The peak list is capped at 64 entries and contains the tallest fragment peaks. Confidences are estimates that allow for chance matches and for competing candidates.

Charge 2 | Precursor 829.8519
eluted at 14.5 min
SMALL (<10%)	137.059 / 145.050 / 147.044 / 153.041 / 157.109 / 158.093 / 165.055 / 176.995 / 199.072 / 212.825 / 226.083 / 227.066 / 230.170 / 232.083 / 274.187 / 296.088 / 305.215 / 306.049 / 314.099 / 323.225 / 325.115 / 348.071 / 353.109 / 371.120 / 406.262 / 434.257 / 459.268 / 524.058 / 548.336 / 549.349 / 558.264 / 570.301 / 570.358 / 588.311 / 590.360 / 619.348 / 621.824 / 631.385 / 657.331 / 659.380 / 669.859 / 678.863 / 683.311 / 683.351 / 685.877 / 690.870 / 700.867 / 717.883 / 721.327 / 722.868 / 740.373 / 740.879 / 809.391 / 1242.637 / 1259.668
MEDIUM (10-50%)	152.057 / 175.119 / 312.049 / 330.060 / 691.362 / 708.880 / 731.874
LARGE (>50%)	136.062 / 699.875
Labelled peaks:
- y1+ +R, 175.119
- y2+ +V, 274.187
- y4+ +NA, 459.268
- y5+ +E, 588.311
- b1+ +[TMTpro]-E, 434.257
- b2+ +R, 590.360
- y1-H2O+, 157.109
- y1-NH3+, 158.093
- y5-H2O+, 570.301
- y6-H3PO4+, 657.331
- b3-H3PO4+, 659.380
- a1+, 406.262
- cleaved tag, 305.215
Hits:
  [TMTpro]-ERS[Phospho]M[Oxidation]S[Phospho]ENAVR 0.90
Mods: a TMTpro tag on the N-terminus, phosphorylation on S3, oxidation on M4 and phosphorylation on S5
Chemical formula: C53[13C]7H106N18[15N]2O28P2S
Matched intensity: 13%
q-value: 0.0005
Source protein: Mitochondrial fission factor (Mff, Q6PCP5)
Residues: 127-136
Organism: Mus musculus
Neutral mass: 1657.689 Da

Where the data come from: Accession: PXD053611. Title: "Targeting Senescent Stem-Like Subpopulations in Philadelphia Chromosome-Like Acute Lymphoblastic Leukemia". Biological source: Mus musculus. Experimental condition: run type: fraction series; material: leukemia cells from xenograft; health: CRLF2-rearranged Ph-like B-cell acute lymphoblastic leukemia; treatment: ruxolitinib in vivo; extract: TiO2 phosphopeptide enrichment; mixed channels: ruxolitinib 0, 3, 7, 28, 56 days in two xenograft models; fraction: 4. The digest was prepared with trypsin. Spectra from Q Exactive HF, fragmentation method HCD.